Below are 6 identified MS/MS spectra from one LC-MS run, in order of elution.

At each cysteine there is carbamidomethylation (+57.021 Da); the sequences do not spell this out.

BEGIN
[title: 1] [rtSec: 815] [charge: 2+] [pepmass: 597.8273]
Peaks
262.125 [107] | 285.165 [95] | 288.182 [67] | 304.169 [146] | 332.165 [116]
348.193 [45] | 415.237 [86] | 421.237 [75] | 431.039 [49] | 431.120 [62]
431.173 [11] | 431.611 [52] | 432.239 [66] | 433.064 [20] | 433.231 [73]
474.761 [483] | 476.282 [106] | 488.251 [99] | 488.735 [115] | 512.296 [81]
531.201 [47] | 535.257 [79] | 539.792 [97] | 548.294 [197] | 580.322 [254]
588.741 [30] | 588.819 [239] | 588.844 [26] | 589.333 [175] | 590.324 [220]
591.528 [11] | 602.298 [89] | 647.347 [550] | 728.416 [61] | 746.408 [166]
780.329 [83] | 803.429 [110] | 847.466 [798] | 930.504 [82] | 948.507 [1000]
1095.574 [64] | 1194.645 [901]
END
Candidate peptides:
  VFTTVGSAEKR | 99%
Molecular formula: C52H87N15O17
Precursor mass error: -0.3 ppm
Explained intensity: 68%
Measured neutral mass: 1193.640 Da
Peak identities: 590.32 -> y5, 647.35 -> y6, 746.41 -> y7, 847.47 -> y8, 948.51 -> y9, 474.76 -> y9^2, 1095.57 -> y10, 548.29 -> y10^2, 348.19 -> b3, 415.24 -> y3-NH3, 728.42 -> y7-H2O, 930.50 -> y9-H2O, 588.82 -> prec-H2O^2, 1194.65 -> prec

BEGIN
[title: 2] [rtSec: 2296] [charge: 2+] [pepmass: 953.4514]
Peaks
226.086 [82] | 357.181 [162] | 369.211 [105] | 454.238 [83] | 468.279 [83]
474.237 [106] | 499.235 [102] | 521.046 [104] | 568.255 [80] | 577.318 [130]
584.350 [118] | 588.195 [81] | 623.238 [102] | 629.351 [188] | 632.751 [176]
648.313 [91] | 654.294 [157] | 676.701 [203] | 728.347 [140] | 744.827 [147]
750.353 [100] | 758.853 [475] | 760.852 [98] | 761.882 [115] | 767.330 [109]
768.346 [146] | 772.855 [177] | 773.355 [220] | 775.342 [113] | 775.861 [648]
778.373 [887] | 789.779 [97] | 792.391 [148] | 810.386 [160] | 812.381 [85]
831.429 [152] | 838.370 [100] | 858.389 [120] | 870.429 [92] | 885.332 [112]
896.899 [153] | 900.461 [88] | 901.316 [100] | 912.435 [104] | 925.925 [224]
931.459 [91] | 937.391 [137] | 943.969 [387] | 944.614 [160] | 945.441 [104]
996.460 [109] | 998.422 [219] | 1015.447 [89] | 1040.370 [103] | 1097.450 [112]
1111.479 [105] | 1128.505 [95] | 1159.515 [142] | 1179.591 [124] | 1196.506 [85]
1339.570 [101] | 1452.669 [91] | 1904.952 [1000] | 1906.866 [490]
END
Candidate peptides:
  INEPICQCLPGYQGEK | 90%
Molecular formula: C81H128N22O27S2
Precursor mass error: +6.4 ppm
Explained intensity: 19%
Measured neutral mass: 1904.888 Da
Peak identities: 778.37 -> y7, 1339.57 -> y11, 1452.67 -> y12, 896.90 -> y15^2, 357.18 -> b3, 454.24 -> b4, 1015.45 -> b8, 1128.51 -> b9, 838.37 -> b7-NH3, 998.42 -> b8-NH3, 1111.48 -> b9-NH3

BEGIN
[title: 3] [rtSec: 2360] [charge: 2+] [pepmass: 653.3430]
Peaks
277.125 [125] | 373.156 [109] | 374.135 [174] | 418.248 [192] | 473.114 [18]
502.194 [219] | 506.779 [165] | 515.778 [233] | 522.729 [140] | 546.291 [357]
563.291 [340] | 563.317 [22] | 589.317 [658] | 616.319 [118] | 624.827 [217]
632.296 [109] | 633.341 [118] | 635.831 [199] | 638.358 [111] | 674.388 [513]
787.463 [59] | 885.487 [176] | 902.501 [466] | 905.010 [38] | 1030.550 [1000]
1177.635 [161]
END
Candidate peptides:
  GAFQDLKELER | 99%
Molecular formula: C57H92N16O19
Precursor mass error: -0.8 ppm
Explained intensity: 71%
Measured neutral mass: 1304.671 Da
Peak identities: 546.29 -> y4, 674.39 -> y5, 787.46 -> y6, 902.50 -> y7, 1030.55 -> y8, 515.78 -> y8^2, 1177.64 -> y9, 589.32 -> y9^2, 624.83 -> y10^2, 632.30 -> b6, 506.78 -> y8-H2O^2, 616.32 -> y10-NH3^2, 502.19 -> b5-NH3

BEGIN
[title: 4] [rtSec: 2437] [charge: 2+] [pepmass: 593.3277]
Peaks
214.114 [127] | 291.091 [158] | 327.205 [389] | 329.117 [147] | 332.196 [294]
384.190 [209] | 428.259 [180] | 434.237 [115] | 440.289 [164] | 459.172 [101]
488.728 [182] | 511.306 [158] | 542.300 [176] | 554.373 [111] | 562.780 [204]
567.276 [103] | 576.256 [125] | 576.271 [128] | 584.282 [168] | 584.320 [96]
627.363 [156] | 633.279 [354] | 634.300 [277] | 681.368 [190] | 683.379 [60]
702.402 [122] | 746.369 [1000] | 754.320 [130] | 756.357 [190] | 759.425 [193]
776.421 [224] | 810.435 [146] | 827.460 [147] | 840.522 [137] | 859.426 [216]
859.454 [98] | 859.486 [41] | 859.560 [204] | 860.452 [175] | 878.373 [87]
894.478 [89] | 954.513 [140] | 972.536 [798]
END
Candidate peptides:
  NVLLLGEDGAGK | 99%
Molecular formula: C51H88N14O18
Precursor mass error: +0.6 ppm
Explained intensity: 41%
Measured neutral mass: 1184.641 Da
Peak identities: 332.20 -> y4, 576.26 -> y6, 633.28 -> y7, 746.37 -> y8, 859.45 -> y9, 972.54 -> y10, 327.21 -> b3, 440.29 -> b4, 954.51 -> y10-H2O, 584.32 -> prec-H2O^2

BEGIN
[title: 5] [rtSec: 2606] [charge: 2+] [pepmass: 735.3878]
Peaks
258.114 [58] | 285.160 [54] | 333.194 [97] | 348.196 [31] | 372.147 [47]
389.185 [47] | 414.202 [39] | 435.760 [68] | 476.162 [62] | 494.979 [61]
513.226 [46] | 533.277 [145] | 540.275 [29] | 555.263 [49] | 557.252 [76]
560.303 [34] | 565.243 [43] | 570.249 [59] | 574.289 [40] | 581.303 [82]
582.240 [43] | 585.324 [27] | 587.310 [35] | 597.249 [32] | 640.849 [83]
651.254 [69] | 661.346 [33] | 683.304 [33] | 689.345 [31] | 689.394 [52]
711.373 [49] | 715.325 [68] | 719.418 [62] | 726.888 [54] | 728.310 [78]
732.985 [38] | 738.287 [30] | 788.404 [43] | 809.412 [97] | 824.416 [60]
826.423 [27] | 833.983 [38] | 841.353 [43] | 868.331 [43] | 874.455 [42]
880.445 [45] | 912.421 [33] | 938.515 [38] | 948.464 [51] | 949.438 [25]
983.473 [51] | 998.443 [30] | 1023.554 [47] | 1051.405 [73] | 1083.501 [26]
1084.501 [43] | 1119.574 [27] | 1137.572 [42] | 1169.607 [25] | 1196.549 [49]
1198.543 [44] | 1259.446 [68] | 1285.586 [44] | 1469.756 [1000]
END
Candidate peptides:
  KSSSGLTYIAEWK | 99%
Molecular formula: C67H104N16O21
Precursor mass error: +3.3 ppm
Explained intensity: 39%
Measured neutral mass: 1468.761 Da
Peak identities: 333.19 -> y2, 533.28 -> y4, 809.41 -> y6, 1023.55 -> y8, 560.30 -> b6, 661.35 -> b7, 824.42 -> b8, 1137.57 -> b11, 285.16 -> b3-H2O, 1119.57 -> b11-H2O, 1469.76 -> prec

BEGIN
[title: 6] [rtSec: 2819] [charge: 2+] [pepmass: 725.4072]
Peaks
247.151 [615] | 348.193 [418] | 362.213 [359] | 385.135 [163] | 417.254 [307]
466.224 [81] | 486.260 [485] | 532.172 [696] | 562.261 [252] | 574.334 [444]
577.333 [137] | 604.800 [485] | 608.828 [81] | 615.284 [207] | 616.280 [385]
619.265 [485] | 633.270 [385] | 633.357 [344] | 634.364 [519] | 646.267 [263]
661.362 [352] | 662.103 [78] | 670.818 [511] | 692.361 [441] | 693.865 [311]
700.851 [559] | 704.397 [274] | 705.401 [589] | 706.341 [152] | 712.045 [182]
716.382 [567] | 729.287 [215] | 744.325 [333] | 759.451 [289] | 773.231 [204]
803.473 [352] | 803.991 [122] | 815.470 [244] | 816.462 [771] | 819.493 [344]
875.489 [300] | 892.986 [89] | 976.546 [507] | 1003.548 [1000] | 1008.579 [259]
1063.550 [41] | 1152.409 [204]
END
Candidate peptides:
  FVTVQTISGTGALR | 85%
Molecular formula: C64H108N18O20
Precursor mass error: +0.8 ppm
Explained intensity: 15%
Measured neutral mass: 1448.800 Da
Peak identities: 574.33 -> y6, 661.36 -> y7, 875.49 -> y9, 1003.55 -> y10, 348.19 -> b3

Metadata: The peptides come from proteins digested with trypsin. MS instrument: Q Exactive.